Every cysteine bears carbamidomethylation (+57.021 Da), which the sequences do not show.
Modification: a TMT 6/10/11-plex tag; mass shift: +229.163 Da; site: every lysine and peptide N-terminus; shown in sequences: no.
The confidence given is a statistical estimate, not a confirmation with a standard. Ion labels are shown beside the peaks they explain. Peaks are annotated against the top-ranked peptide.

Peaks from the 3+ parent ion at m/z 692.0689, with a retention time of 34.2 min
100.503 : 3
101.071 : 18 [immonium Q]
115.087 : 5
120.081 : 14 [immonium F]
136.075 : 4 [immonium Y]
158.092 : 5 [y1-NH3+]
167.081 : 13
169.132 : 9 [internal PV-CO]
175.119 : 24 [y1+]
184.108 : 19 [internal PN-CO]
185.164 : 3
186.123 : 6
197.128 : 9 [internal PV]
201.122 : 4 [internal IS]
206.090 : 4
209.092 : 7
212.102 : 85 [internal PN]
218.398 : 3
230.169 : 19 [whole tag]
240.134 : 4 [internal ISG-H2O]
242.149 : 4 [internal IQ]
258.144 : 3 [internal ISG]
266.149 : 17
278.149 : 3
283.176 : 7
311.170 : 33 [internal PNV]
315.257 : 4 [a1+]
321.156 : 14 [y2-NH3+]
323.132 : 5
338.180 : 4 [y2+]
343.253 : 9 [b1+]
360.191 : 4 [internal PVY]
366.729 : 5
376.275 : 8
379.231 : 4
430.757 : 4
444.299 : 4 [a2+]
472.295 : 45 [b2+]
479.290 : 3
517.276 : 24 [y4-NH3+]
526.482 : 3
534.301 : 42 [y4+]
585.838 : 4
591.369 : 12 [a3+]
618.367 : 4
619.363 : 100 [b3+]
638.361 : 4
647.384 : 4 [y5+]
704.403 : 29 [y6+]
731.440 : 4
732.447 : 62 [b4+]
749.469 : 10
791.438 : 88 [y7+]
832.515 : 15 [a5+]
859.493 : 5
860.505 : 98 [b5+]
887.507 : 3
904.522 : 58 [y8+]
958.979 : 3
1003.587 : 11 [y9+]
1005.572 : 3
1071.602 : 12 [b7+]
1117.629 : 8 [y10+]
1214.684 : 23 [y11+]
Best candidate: LEFIQPNVISGIPVYR (confident)
Modifications: only the fixed ones
Molecular formula: C95[13C]4H157N22[15N]O25
Calculated mass: 2073.1826 Da
Error: +1.1 ppm
Matched intensity: 87%
Backbone bonds with an ion: 14 of 15
Residues whose order the peaks leave open: P13-V14

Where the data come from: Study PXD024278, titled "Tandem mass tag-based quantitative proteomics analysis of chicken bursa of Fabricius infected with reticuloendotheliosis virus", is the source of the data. Sample source (organism): Gallus gallus. The study examines how reticuloendotheliosis virus infection changes the proteome of the chicken bursa of Fabricius over time. Uninfected control chickens were compared with chickens 7, 14, 21 and 28 days after intraperitoneal infection, three chickens per group, using TMT labelling with all groups pooled in each multiplexed set. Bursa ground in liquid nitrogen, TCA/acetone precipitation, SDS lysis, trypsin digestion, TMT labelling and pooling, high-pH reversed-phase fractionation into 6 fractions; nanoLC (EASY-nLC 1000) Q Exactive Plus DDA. The sample: strain: specific-pathogen-free chicken; material: bursa of Fabricius; fraction: 5. For digestion, trypsin was used. Instrument: Q Exactive Plus; fragmentation: HCD.